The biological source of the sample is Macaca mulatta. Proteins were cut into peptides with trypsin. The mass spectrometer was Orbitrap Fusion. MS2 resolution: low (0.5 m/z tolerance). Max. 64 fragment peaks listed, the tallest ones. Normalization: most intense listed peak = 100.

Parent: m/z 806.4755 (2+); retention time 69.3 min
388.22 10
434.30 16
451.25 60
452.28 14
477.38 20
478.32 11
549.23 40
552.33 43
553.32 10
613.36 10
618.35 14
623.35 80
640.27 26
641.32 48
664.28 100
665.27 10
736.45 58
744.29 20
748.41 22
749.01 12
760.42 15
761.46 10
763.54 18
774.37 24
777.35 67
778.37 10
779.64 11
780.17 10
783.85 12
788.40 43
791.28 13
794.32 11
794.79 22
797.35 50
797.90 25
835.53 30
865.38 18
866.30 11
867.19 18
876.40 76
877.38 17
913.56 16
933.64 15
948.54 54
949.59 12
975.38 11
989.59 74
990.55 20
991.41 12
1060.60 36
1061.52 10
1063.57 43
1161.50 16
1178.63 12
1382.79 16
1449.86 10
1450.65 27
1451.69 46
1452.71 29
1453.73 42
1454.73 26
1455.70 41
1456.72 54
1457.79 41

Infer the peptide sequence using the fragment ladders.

Precursor m/z = 806.4755, charge = 2+, neutral mass = 1610.936 Da.

The y series goes from the C-terminus, and its starting value is water plus a proton (19.018):
y1 451.25: +432.23 = K(+304.21)
y2 552.33: +101.08 = T
y3 623.35: +71.02 = A
y4 736.45: +113.10 = L/I
y5 835.53: +99.08 = V
y6 948.54: +113.01 = L/I
y7 1063.57: +115.03 = D
y8 1178.63: +115.06 = D
The last y ion falls 433.31 short of MH+, which corresponds to E with the terminal +304.21

The b ladder begins at 1.007 (a proton) and is read from the N-terminus:
b2 549.23: +548.22 = a gap that could be D + E, or F + P, or L/I + M, or M(+15.99) + P, after taking off the terminal +304.21
b3 664.28: +115.05 = D
b4 777.35: +113.07 = L/I
b5 876.40: +99.05 = V
b6 989.59: +113.19 = L/I
b7 1060.60: +71.01 = A
b8 1161.50: +100.90 = T
From the final b ion to the whole peptide (MH+ minus water): 432.43 = K(+304.21)

Answer: the peptide is [+304.2071]-EDDIVIATK[+304.2071], with calculated mass 1610.938 Da. The mass differences alone cannot distinguish L from I.

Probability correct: 0.99
Peak labels: b1 or y1-17 = 434.30; y1 = 451.25; y1 isotope = 452.28; b2 = 549.23; y2 = 552.33; y2 isotope = 553.32; y3 = 623.35; b3 = 664.28; b3 isotope = 665.27; y4 = 736.45; b4 = 777.35; b4 isotope = 778.37; p-18^2 = 797.35; y5 = 835.53; b5 = 876.40; b5 isotope = 877.38; y6 = 948.54; y6 isotope = 949.59; b6 = 989.59; b6 isotope = 990.55; b7 = 1060.60; b7 isotope = 1061.52; y7 = 1063.57; b8 = 1161.50; y8 = 1178.63